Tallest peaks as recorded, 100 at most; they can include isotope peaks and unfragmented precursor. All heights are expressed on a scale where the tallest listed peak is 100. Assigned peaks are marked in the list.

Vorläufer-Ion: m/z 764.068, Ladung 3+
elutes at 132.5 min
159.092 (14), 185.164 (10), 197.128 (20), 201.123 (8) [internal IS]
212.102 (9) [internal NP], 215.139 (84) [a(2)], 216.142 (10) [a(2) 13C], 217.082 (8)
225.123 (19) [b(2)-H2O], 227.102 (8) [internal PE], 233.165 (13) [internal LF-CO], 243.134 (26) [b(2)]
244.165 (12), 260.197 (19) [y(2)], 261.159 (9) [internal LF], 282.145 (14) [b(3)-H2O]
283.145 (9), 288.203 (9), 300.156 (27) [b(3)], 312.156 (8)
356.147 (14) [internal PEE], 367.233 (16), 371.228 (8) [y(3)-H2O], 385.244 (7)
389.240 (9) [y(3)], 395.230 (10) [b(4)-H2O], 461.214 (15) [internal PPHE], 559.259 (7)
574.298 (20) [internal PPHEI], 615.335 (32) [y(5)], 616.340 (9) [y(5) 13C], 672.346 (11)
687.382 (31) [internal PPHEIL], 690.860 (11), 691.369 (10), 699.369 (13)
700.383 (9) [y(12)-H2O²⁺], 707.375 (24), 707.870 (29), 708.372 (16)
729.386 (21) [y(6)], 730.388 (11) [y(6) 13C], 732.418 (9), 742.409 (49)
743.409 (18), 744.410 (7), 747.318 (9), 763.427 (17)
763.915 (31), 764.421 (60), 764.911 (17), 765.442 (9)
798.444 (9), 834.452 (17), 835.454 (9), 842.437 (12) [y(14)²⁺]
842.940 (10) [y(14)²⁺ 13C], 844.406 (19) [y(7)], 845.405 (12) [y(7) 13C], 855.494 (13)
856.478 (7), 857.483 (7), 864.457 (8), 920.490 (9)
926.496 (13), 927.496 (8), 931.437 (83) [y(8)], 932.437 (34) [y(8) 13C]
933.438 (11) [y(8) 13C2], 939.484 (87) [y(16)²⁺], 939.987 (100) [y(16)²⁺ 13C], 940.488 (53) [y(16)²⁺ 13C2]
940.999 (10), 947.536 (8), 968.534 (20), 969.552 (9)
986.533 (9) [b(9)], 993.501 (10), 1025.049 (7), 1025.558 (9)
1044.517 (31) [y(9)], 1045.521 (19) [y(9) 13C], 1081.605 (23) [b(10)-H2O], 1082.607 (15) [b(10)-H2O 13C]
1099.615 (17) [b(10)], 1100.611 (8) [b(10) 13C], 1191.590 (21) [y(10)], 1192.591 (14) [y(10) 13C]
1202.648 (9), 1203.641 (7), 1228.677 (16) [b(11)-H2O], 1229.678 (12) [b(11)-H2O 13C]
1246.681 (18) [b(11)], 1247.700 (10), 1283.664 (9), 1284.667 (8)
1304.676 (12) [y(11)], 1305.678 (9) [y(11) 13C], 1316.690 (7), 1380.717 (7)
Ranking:
1. EIGLPPHEILFISDNPEELK: 0.99
Bond coverage: 13 of 19
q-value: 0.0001
Protein match: Enolase-phosphatase E1 (mtnC, O67786)
Order not shown by the fragments: E1-I2, H7-I9, P16-E17, L19-K20
Another precursor seems to contribute: IPNSM(ox)LIPLDELR [z=2] - y(2) = 288.20 | y(6) = 742.41 | y(7) = 855.49 | y(10) = 1202.65 | y(11) = 1316.69

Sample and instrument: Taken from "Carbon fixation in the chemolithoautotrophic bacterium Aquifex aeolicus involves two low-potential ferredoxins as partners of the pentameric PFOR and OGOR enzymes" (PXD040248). Sample species: Aquifex aeolicus. Protease: trypsin. For these measurements the instrument was Q Exactive and fragmentation was done by HCD.